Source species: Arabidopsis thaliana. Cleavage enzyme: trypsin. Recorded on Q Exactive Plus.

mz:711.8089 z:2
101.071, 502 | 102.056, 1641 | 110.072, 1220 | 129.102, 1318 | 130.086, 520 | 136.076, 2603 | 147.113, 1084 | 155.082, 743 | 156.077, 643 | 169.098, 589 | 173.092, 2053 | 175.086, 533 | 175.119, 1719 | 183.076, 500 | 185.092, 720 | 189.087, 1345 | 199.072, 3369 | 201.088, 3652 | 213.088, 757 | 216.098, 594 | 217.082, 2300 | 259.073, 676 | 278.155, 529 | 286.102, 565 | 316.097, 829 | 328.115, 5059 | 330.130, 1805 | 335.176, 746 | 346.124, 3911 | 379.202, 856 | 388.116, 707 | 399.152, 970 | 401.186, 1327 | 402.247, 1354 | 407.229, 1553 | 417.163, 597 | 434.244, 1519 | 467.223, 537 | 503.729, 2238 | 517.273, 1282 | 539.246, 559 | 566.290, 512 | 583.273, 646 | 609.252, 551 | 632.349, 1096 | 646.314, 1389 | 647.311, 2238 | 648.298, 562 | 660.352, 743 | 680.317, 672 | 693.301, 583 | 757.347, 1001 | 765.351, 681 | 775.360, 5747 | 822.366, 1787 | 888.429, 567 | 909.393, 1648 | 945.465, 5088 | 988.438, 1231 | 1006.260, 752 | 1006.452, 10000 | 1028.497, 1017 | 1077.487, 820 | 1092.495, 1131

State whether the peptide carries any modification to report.
Nope.

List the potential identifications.
DTEAPSGGVDDMTK [99%]

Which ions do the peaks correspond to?
y10 1006.452
b3-18 328.115
b3 346.124
b2-18 199.072
b2 217.082
y10(2+) 503.729
y8 822.366
y9 909.393
immonium E 102.056
a2 189.087
y1-18 129.102
y10-18 988.438
y1 147.113
b4-18 399.152
y3 379.202
y11 1077.487
int PS 185.092
y7 765.351
b4 417.163
int AP 169.098
y11(2+) 539.246
y5 609.252
y1-17 130.086
Likely also present: AEEM[Oxidation]GIEEDNIR, charge 2, m/z 711.31; its peaks: y1 175.119, b2 201.088, b3 330.130, y3 402.247, y4 517.273, y5 646.314, y6 775.360, y8 945.465, y9 1092.495